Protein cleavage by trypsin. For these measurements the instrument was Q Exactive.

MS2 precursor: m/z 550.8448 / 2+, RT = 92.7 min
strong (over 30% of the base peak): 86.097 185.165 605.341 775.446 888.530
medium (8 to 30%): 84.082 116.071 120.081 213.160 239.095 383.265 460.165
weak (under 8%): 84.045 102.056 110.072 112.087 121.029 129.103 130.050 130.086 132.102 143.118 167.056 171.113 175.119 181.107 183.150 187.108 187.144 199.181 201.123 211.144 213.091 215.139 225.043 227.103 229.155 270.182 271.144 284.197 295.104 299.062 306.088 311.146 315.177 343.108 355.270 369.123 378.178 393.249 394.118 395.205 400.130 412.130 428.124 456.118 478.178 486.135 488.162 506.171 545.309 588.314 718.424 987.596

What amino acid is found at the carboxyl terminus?
R = arginine.

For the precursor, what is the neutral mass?
1099.675 Da, from (m/z − 1.00728) × 2.

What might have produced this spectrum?
LVLGIPLYGR (prob. 99%)

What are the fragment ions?
immonium L/I 86.097
immonium R-NH3 112.087
int LG-CO 143.118
int LG 171.113
y1+ 175.119
int IP-CO 183.150
a2+ 185.165
int IP 211.144
b2+ 213.160
int VLG 270.182
int LGI 284.197
a4+ 355.270
y3-NH3+ 378.178
b4+ 383.265
y3+ 395.205
y5-NH3+ 588.314
y5+ 605.341
y6+ 718.424
y7+ 775.446
y8+ 888.530
y9+ 987.596

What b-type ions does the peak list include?
b2 and b4.

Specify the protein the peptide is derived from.
Cht9p, variant 2 (Cht9_4, A0A922LB98, Dermatophagoides farinae), residues 388 to 397 (other genes whose proteins hold it: 2).

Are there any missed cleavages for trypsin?
The peptide contains none.

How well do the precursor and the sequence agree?
The error is -0.3 ppm, given a calculated m/z of 550.8450.